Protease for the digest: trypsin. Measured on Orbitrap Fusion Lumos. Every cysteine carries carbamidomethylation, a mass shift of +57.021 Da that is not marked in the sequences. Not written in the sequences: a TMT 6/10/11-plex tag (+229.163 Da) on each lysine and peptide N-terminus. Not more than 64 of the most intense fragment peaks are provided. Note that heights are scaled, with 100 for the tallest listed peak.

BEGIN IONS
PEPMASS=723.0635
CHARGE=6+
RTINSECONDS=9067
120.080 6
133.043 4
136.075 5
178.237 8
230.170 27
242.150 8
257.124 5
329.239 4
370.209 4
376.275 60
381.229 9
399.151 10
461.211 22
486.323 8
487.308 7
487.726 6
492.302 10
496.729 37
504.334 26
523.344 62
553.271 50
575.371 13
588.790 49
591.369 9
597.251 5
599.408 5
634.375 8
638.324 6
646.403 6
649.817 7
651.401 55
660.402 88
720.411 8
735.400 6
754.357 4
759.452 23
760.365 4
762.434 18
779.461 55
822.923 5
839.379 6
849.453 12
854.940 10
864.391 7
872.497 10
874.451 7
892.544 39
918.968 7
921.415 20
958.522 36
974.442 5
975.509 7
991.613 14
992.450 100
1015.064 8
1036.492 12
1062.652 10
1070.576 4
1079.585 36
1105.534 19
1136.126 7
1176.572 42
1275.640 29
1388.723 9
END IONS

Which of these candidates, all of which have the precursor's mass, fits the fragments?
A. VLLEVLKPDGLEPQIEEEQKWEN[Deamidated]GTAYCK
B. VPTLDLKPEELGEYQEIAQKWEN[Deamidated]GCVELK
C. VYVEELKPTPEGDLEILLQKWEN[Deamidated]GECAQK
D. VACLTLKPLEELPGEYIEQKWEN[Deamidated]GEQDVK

C fits best.

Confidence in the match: 90%
Peak identities:
133.043 imm(C(cam))
136.075 imm(Y)
230.170 cleaved tag
329.239 b1
376.275 y1
399.151 int. PEGD
486.323 y2-H2O
487.308 y2-NH3
492.302 b2
504.334 y2
575.371 y3
591.369 b3
597.251 int. PTPEGD
599.408 int. LQK
651.401 b7-H2O²⁺
660.402 b7²⁺
720.411 b4
735.400 y4
759.452 b9²⁺
849.453 b5
854.940 y10²⁺
872.497 b11²⁺
918.968 y11²⁺
958.522 b13²⁺
975.509 y12²⁺
1015.064 b14²⁺
1036.492 y7
1070.576 b15-H2O²⁺
1079.585 b15²⁺
1136.126 b16²⁺